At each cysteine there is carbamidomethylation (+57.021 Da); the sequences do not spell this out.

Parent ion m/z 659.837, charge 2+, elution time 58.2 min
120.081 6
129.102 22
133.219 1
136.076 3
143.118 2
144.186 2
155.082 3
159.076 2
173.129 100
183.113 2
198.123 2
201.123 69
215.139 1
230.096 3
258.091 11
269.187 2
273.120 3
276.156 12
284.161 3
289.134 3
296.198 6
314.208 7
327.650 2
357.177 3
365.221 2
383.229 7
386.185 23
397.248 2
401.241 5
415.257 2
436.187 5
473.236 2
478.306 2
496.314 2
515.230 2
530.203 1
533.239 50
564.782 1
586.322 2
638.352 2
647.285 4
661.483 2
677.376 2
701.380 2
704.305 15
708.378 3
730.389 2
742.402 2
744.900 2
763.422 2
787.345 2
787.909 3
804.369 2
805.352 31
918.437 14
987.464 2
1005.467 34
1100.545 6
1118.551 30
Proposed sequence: TVLSLTGNPCKE
Reliability: 99%
Matched intensity: 84%
Bonds covered: 9 of 11
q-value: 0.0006
Cleavage: one end was not made by the enzyme
Order not shown by the fragments: T1-V2, K11-E12
Fragment ions: y(2) 276.156; y(3) 436.187; y(4) 533.239; y(5) 647.285; y(6) 704.305; y(7) 805.352; y(8) 918.437; y(9) 1005.467; y(10) 1118.551; b(2) 201.123; b(3) 314.208; b(4) 401.241; y(4)-H2O 515.230; y(7)-H2O 787.345; y(9)-H2O 987.464; y(10)-H2O 1100.545; b(2)-H2O 183.113; b(3)-H2O 296.198; b(4)-H2O 383.229; b(5)-H2O 496.314; a(2) 173.129; internal TG 159.076; internal LT 215.139; internal PC-CO 230.096; internal PC 258.091; internal TGN 273.120; internal CK 289.134; internal PCK 386.185; internal LSLT 415.257

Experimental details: Proteins were digested with Asp-N. MS/MS on Orbitrap Exploris 480, fragmentation by HCD.